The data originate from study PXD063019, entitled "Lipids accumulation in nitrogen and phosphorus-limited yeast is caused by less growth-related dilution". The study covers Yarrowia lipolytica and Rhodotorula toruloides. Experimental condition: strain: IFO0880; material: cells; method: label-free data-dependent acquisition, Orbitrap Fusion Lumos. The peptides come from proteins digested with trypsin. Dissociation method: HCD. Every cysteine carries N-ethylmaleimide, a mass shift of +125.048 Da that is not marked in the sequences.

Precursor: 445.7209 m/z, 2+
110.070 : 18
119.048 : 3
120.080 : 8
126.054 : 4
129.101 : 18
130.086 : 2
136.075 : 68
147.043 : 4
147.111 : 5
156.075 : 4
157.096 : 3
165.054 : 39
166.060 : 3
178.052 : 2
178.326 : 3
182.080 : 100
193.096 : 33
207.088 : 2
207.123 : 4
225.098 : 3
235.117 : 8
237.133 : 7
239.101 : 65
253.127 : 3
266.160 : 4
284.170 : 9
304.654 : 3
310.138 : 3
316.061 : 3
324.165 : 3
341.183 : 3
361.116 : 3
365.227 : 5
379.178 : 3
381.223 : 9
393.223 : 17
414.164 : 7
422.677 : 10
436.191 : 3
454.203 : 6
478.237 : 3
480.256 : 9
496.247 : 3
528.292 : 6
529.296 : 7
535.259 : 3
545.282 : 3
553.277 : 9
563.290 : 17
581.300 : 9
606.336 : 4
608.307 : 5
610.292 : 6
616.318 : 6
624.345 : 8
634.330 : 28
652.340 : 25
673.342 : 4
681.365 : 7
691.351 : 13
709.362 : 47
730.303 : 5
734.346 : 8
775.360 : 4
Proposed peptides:
  GVVHSTAGY (very strong, 99%)
Modified residues: none; Formula: C39H59N11O13; Monoisotopic mass: 889.4294 Da; Mass error: -2.4 ppm; Bonds covered: 6 of 8; Neutral mass: 889.427 Da; Peptide ends: one end was not made by the enzyme
Interpreted peaks: 110.070 [imm(H)], 129.101 [a2], 136.075 [imm(Y)], 157.096 [b2], 182.080 [y1], 207.088 [int. HS-H2O], 225.098 [int. HS], 237.133 [int. VH], 239.101 [y2], 310.138 [y3], 324.165 [int. VHS], 365.227 [a4], 393.223 [b4], 480.256 [b5], 563.290 [b6-H2O], 581.300 [b6], 624.345 [a7], 634.330 [b7-H2O], 652.340 [b7], 681.365 [a8], 691.351 [b8-H2O], 709.362 [b8], 734.346 [y7]